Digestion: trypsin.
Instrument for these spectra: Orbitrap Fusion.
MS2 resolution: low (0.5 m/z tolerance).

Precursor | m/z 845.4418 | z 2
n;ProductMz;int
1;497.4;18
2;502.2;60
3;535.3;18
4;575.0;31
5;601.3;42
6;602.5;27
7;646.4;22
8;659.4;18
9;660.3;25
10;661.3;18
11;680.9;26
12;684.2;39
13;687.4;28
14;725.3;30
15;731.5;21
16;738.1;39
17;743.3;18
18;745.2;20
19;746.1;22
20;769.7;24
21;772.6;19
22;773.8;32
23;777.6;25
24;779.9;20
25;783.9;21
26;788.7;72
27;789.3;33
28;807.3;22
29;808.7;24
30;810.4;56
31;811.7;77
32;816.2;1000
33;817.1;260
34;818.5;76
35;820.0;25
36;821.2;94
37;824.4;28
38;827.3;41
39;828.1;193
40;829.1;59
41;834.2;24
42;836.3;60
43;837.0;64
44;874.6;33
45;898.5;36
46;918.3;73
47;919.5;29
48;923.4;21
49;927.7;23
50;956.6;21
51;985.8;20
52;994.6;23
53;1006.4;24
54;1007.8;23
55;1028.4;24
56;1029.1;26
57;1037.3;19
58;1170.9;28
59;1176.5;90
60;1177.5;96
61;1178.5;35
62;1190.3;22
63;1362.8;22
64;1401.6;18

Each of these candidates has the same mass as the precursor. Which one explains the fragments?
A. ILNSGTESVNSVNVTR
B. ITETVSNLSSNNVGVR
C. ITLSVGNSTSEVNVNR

Selected: C, ITLSVGNSTSEVNVNR.

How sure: firm
Ion assignments:
mz,ion
502.2,y4
601.3,y5
1176.5,y11
1362.8,y13
1401.6,b14